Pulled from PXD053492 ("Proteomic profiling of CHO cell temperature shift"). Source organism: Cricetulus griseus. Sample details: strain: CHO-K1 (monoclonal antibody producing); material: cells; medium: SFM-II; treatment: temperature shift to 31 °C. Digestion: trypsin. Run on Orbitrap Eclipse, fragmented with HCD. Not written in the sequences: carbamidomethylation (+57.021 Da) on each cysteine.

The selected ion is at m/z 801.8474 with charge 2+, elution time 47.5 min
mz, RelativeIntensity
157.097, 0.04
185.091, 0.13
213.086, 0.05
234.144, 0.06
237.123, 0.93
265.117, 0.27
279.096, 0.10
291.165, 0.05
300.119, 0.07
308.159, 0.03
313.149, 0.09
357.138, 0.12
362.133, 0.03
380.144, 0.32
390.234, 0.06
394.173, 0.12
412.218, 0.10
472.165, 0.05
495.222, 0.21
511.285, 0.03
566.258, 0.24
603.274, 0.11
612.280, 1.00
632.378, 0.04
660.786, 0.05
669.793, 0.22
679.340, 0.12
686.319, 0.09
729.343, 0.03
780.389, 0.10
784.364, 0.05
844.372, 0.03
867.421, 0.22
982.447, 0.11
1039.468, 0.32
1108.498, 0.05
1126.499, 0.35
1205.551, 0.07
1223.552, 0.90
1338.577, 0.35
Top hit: TYDPSGDSTLATCSK [99%]
Molecular formula: C65H103N17O28S; Bonds covered: 12 of 14; Neutral mass: 1601.680 Da; Residues whose order the peaks leave open: T1-Y2, S14-K15
Assigned peaks: 234.144: y2, 394.173: y3, 495.222: y4, 566.258: y5, 679.340: y6, 780.389: y7, 867.421: y8, 982.447: y9, 1039.468: y10, 1126.499: y11, 1223.552: y12, 612.280: y12^2, 1338.577: y13, 669.793: y13^2, 265.117: b2, 380.144: b3, 1205.551: y12-H2O, 603.274: y12-H2O^2, 660.786: y13-H2O^2, 362.133: b3-H2O, 237.123: a2, 157.097: internal PS-CO, 185.091: internal PS, 213.086: internal DP, 279.096: internal YD, 300.119: internal DPS, 357.138: internal DPSG